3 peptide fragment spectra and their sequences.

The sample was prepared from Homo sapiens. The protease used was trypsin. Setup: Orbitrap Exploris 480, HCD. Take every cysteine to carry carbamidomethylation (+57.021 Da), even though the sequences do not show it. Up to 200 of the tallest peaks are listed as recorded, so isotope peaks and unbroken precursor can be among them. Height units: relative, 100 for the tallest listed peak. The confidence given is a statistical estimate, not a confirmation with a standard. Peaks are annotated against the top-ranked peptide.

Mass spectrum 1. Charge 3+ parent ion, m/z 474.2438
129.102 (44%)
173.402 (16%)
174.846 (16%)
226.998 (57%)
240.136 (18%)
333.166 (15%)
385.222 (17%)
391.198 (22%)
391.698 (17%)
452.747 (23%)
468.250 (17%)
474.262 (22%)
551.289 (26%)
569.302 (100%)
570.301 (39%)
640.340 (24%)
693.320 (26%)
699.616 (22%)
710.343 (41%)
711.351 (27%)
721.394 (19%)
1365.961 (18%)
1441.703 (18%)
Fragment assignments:
385.222: y3
569.302: y5
640.340: y6
240.136: b2
468.250: b4
710.343: b6
391.198: b7(2+)
129.102: y1-18
551.289: y5-18
693.320: b6-17
391.698: b7(2+) iso1
570.301: y5 iso1
711.351: b6 iso1
Possible identities:
- [-17.0265]-QKVEQNAAPSHTK (confidence 0.99)
Precursor error: -0.8 ppm
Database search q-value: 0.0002
Measured neutral mass: 1419.710 Da
Order taken from the database: Q1-K2, V3-E4, Q5-N6, P9-S10, H11-K13

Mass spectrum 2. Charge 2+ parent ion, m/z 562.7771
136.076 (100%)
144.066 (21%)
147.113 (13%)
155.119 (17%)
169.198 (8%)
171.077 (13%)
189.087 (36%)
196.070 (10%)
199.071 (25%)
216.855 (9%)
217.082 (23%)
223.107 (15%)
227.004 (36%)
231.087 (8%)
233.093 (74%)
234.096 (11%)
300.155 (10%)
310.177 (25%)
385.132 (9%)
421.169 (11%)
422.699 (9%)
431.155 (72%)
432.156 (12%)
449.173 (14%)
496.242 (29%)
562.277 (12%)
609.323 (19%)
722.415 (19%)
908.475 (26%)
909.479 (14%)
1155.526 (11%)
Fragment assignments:
147.113: y1
310.177: y2
496.242: y4
609.323: y5
722.415: y6
908.475: y8
217.082: b2
199.071: b2-18
385.132: b4-18
189.087: a2
300.155: internal-GEL
136.076: Y immonium
909.479: y8 iso1
Possible identities:
- DTGELLGEYK (confidence 0.99)
Precursor error: -0.1 ppm
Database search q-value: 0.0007
Measured neutral mass: 1123.540 Da
Order taken from the database: D1-T2, G3-E4, G7-E8

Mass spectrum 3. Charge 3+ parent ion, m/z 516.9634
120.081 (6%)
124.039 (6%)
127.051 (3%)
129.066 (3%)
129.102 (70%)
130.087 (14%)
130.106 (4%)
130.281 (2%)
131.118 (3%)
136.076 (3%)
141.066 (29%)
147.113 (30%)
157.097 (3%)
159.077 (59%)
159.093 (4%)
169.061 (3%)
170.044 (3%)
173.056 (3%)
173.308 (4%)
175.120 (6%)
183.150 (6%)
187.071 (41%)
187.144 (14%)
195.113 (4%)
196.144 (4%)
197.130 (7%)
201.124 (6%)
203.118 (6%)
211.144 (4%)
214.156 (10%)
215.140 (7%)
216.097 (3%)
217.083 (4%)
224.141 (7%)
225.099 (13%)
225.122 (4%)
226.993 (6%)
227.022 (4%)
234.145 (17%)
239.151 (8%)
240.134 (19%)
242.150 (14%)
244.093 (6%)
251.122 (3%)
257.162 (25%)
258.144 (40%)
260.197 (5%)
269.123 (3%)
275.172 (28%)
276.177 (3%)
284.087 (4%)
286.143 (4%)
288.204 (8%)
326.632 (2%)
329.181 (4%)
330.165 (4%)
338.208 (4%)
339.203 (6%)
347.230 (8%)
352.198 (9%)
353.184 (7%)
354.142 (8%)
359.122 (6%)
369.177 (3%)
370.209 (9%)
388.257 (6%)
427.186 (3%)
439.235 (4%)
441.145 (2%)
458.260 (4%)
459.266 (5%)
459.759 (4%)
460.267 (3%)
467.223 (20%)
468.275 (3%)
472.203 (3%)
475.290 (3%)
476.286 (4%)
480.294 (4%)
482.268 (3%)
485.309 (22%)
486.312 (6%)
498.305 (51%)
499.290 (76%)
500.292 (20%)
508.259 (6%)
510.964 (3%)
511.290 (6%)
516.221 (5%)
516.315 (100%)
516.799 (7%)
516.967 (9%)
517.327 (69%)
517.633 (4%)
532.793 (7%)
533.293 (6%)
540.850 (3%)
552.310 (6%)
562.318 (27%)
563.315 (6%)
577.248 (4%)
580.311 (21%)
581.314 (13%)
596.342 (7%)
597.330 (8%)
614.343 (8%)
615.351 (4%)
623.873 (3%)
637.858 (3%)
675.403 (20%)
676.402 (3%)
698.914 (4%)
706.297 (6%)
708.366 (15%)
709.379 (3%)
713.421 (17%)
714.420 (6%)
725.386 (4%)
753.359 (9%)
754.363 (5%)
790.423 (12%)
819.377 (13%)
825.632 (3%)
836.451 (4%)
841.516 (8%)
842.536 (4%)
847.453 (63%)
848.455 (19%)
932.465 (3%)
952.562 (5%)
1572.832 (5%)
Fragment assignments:
147.113: y1
275.172: y2
388.257: y3
485.309: y4
614.343: y5
713.421: y6
841.516: y7
225.099: b2
354.142: b3
467.223: b4
580.311: b5
708.366: b6
836.451: b7
468.275: b8(2+)
532.793: b9(2+)
637.858: b11(2+)
129.102: y1-18
130.087: y1-17
257.162: y2-18
258.144: y2-17
596.342: y5-18
597.330: y5-17
952.562: y8-17
476.286: y8-18(2+)
459.266: b8-18(2+)
459.759: b8-17(2+)
510.964: prec-18(3+)
511.290: prec-17(3+)
516.967: prec(3+)
330.165: internal-SEL
339.203: internal-PLQ
130.106: y1-18 iso1
276.177: y2 iso1
486.312: y4 iso1
533.293: b9(2+) iso1
581.314: b5 iso1
615.351: y5 iso1
714.420: y6 iso1
Possible identities:
- HSELLQKVEPLQK (confidence 0.99)
Precursor error: +0.8 ppm
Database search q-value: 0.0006
Measured neutral mass: 1547.868 Da
Order taken from the database: H1-S2
Probably mixed in: GEGDLSQLSK, charge 2, m/z 517.26; its peaks: b2 187.071, y2 234.145, b3 244.093, y3 347.230, b4 359.122, b5 472.203, y4 475.290, y5 562.318, y6 675.403, y8 847.453